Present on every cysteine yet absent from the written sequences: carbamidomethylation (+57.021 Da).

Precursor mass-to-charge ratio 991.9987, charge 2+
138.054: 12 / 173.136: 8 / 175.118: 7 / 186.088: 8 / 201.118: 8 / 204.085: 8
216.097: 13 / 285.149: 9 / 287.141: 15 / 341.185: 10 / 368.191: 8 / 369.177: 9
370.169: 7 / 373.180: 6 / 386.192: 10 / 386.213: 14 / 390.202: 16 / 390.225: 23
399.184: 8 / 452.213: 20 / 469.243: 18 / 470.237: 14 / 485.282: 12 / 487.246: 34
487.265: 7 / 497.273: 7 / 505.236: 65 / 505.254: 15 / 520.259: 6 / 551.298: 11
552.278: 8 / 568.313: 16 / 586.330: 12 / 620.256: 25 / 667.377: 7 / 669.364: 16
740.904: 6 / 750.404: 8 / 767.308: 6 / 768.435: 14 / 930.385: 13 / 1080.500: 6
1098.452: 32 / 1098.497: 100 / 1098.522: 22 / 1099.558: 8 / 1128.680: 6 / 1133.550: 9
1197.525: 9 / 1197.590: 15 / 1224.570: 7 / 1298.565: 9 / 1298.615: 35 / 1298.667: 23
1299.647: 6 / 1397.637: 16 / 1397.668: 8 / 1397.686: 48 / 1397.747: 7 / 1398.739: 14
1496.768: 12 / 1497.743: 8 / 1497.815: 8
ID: EADGGGVGRGKDISTITGHR (about even); or WARVHSM(+15.99)SVRLTCHAR (less likely)
Different peptides fit this precursor.
Precursor neutral mass: 1981.983 Da
Assigned peaks for the first candidate: 175.118 (y1) | 470.237 (y4) | 1397.747 (y13) | 1299.647 (b14) | 667.377 (y6-NH3) | 768.435 (y15-H2O 2+) | 1496.768 (b16-NH3)

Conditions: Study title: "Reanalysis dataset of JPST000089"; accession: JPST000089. Source species: Homo sapiens. Recorded for this sample: strain: TIG-120; material: dermal fibroblast cells. The peptides result from digestion with trypsin. The mass spectrometer was TripleTOF 5600.